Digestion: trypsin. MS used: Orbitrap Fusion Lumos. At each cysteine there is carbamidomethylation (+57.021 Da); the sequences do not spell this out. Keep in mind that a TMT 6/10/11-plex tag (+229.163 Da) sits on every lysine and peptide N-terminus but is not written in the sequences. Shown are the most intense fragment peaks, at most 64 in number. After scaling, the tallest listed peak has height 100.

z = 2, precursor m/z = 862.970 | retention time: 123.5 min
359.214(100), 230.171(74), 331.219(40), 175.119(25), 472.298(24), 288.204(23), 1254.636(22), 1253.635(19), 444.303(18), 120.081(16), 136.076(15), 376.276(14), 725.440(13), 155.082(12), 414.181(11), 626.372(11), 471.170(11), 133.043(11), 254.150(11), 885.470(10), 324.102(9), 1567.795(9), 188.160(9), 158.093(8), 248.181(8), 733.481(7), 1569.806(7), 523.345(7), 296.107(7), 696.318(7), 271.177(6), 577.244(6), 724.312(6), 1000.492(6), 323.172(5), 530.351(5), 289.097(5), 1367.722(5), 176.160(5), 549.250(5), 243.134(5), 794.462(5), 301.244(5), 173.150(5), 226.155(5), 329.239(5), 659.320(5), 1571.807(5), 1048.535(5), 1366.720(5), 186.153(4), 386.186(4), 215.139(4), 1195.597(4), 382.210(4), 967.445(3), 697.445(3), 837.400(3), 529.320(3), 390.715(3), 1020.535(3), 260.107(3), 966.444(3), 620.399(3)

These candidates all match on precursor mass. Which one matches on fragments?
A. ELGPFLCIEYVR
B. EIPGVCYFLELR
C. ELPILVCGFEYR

B - EIPGVCYFLELR. b and y ions that find a matching peak: 7 for A, 12 for B and 5 for C.

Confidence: 99%
Matched peaks: 359.21: b1; 230.17: tag ion; 331.22: a1; 175.12: y1; 472.30: b2; 288.20: y2; 1254.64: y10+i; 1253.64: y10; 444.30: a2; 120.08: immonium F; 136.08: immonium Y; 725.44: b5; 155.08: internal PG; 414.18: internal PGVC; 626.37: b4; 471.17: internal CYF; 133.04: immonium C(cam); 254.15: internal PGV; 885.47: b6; 324.10: internal CY; 158.09: y1-NH3; 296.11: internal CY-CO; 271.18: y2-NH3; 577.24: internal PGVCY; 724.31: internal PGVCYF; 1000.49: y7; 1367.72: y11+i; 243.13: internal LE; 1048.54: b7; 1366.72: y11; 215.14: internal LE-CO; 1195.60: b8; 697.45: a5; 1020.54: a7; 260.11: internal VC